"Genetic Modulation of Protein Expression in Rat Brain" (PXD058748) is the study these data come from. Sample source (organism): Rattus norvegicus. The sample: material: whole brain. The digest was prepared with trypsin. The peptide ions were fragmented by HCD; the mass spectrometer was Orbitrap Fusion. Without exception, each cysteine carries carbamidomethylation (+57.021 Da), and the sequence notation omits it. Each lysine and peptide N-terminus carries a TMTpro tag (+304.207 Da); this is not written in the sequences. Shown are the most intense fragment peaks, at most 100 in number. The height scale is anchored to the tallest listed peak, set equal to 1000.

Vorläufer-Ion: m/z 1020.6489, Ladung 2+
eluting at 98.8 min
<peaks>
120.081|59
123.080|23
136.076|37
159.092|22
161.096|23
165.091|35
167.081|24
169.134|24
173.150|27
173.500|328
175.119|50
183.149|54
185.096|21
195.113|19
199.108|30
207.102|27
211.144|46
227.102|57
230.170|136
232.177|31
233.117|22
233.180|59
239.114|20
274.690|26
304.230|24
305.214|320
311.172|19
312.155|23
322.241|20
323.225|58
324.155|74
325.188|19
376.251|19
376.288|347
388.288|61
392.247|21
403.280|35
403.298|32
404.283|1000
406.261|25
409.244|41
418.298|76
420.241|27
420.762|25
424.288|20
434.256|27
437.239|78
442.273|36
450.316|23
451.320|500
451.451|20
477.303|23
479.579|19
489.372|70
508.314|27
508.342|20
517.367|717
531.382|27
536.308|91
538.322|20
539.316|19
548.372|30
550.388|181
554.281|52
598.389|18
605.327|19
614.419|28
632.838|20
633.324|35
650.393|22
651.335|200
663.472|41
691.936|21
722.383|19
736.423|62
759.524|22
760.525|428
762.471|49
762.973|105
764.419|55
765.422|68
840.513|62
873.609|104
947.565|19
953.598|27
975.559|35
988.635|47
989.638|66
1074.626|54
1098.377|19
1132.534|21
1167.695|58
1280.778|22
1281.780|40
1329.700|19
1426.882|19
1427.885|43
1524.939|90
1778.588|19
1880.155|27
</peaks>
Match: VLPPELVDLPLVK, probability 99%
Elemental formula: C85[13C]14H168N16[15N]4O24; Error: -2.9 ppm; Explained intensity: 63%; Backbone bonds with an ion: 11 of 12; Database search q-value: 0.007; Source protein: Leucine rich repeats and calponin homology domain containing 1 (Lrch1, F7FCE7); Taxon: Rattus norvegicus
Identified fragments: 183.149 = internal LP-CO; 195.113 = internal PP; 199.108 = internal PE-CO; 211.144 = internal LP; 227.102 = internal PE; 305.214 = cleaved tag; 324.155 = internal PPE; 376.288 = a_1; 404.283 = b_1; 437.239 = internal LPPE; 451.320 = y_1; 489.372 = a_2; 517.367 = b_2; 536.308 = internal PPELV; 550.388 = y_2; 554.281 = internal PELVD; 614.419 = b_3; 651.335 = internal PPELVD; 663.472 = y_3; 760.525 = y_4; 762.471 = y_11++; 840.513 = b_5; 873.609 = y_5; 953.598 = b_6; 988.635 = y_6; 1167.695 = b_8; 1280.778 = b_9; 1426.882 = y_10